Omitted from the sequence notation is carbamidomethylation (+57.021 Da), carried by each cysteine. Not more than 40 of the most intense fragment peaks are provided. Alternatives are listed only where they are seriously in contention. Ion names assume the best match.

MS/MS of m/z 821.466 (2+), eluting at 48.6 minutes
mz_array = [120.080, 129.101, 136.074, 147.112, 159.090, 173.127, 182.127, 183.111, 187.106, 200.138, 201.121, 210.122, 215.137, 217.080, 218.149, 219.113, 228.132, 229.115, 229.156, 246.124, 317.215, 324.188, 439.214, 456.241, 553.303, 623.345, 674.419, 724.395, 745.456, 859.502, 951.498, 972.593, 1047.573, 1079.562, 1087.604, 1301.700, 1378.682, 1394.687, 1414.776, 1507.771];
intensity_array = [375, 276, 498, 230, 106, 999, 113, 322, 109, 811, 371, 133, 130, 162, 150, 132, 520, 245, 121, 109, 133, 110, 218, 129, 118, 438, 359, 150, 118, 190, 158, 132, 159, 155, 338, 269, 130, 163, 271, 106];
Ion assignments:
120.080,imm. F
129.101,y1-H2O
147.112,y1
200.138,a2
201.121,y2-NH3
210.122,b2-H2O
218.149,y2
228.132,b2
229.115,int. ID
317.215,y3
324.188,b3-NH3
439.214,b4-NH3
456.241,b4
674.419,y6
745.456,y7
859.502,y8
1087.604,y10
1301.700,y12
1414.776,y13
Rank 1: QVIDVDLNAPFIVAK
Probability: 0.99
Mods: none
Chemical formula: C76H124N18O22
Calculated mass: 1640.9138 Da
Explained intensity: 54%
Precursor neutral mass: 1640.917 Da

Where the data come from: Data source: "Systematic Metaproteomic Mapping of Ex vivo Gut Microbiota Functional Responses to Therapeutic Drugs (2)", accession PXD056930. Conditions of this sample: organism: human gut metagenome; material: feces (ex vivo cultured gut microbiota). The proteins underwent trypsin digestion. Instrument and fragmentation method: Orbitrap Exploris 480, HCD.